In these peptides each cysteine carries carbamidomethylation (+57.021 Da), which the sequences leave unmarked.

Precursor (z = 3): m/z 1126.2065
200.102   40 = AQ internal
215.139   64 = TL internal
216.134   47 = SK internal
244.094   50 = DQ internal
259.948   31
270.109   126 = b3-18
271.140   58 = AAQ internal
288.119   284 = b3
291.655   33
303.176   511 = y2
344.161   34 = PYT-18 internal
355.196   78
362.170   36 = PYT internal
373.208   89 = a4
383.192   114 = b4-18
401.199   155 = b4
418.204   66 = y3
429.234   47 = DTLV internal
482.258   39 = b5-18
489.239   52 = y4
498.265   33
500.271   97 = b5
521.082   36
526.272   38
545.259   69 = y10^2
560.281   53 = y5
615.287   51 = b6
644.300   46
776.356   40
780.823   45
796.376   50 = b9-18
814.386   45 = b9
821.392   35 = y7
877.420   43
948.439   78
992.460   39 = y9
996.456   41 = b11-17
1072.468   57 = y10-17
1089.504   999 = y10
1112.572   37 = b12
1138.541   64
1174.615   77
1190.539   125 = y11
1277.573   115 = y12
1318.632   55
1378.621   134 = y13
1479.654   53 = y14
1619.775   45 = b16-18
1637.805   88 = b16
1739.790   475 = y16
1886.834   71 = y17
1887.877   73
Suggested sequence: ADTLVN(+0.98)GAAQAVYSKFPYTTSTPGNNFAADQR
Reliability: 0.95
PTMs: deamidation on N6 | Calculated mass: 3375.6008 Da | Error: -0.9 ppm | Share of listed intensity explained: 85% | Cleavages seen: 19 of 31 | Protein: C-phycocyanin subunit alpha (cpcA, P03943)

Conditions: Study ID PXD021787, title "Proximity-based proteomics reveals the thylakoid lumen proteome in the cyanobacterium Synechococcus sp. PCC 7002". The study's record names Synechococcus sp. and Picosynechococcus sp. PCC 7002. Conditions of this sample: strain: PCC 7002; material: cells; medium: A+ medium, 37 °C, continuous light; treatment: biotin-phenol 2.5 mM 30 min then H2O2 10 mM 1 min (APEX2 labelling); extract: streptavidin enrichment of biotinylated proteins, on-bead trypsin digest. The enzyme used for digestion was trypsin. Source instrument: Q Exactive HF-X. Fragments with a clear isotope pattern were recalculated as singly charged ions.